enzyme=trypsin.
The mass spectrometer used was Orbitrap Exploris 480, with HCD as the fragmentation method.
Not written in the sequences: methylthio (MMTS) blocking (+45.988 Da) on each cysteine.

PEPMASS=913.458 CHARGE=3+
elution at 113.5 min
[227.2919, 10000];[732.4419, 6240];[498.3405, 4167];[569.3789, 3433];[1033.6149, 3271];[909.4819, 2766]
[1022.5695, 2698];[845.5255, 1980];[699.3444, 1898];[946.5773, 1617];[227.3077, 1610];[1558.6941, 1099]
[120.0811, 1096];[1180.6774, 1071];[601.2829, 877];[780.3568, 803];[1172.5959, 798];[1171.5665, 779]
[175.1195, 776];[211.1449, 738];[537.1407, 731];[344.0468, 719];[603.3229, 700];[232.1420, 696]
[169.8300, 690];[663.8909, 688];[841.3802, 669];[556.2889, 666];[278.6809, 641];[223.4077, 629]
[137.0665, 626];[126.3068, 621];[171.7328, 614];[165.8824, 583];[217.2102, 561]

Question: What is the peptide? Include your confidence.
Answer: EENARVPIICTGNDFSTLYAPLIR, probability 99%

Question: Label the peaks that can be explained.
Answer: 732.44 (y6); 498.34 (y4); 569.38 (y5); 1033.61 (y9); 909.48 (b8); 1022.57 (b9); 845.53 (y7); 699.34 (b6); 946.58 (y8); 1558.69 (b14); 120.08 (F immonium); 1180.68 (y10); 1171.57 (b10); 175.12 (y1); 211.14 (PI internal)

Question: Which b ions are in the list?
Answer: b6, b8, b9, b10 and b14.